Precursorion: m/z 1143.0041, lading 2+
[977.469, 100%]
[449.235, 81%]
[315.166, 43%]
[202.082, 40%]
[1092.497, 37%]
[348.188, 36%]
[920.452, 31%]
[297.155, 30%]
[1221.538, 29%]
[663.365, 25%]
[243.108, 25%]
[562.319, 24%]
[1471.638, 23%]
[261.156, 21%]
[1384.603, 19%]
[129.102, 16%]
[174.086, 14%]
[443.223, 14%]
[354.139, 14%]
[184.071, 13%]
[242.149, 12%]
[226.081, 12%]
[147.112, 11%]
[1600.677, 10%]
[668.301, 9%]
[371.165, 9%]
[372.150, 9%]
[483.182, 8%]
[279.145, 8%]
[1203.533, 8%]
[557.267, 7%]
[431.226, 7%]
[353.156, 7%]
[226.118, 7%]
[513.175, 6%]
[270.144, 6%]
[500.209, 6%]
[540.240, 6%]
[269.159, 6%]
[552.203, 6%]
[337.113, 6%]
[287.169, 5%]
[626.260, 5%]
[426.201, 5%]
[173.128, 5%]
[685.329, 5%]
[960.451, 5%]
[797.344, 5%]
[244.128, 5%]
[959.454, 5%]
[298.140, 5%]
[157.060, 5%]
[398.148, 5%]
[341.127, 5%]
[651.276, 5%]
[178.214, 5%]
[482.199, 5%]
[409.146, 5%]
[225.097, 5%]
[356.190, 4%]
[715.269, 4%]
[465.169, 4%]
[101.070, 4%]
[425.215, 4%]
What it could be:
* NSIQNQESYEDGPC(cam)TITSNK | 99%
Formula: C92H145N27O39S; Error: +1.0 ppm; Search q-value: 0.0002; Observed mass: 2283.994 Da
Peak assignments: 977.47 (y9); 449.24 (y4); 315.17 (b3); 202.08 (b2); 1092.50 (y10); 348.19 (y3); 920.45 (y8); 297.16 (b3-H2O); 1221.54 (y11); 663.37 (y6); 243.11 (int. QN); 562.32 (y5); 1471.64 (y13); 261.16 (y2); 1384.60 (y12); 129.10 (y1-H2O); 174.09 (a2); 443.22 (b4); 354.14 (int. NQE-H2O); 184.07 (b2-H2O); 242.15 (int. IQ); 147.11 (y1); 1600.68 (y14); 668.30 (b6-NH3); 371.17 (int. QNQ); 372.15 (int. NQE); 1203.53 (y11-H2O); 557.27 (b5); 431.23 (y4-H2O); 500.21 (int. QNQE); 540.24 (b5-NH3); 287.17 (a3); 426.20 (b4-NH3); 685.33 (b6); 960.45 (y9-NH3); 797.34 (b7-NH3); 244.13 (y2-NH3); 959.45 (y9-H2O); 298.14 (b3-NH3); 356.19 (int. IQN); 101.07 (Imm-Q); 425.22 (b4-H2O)

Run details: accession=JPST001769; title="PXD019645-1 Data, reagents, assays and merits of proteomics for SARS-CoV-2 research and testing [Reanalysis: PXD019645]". Protease used: trypsin. Analysis was carried out on Orbitrap Fusion Lumos.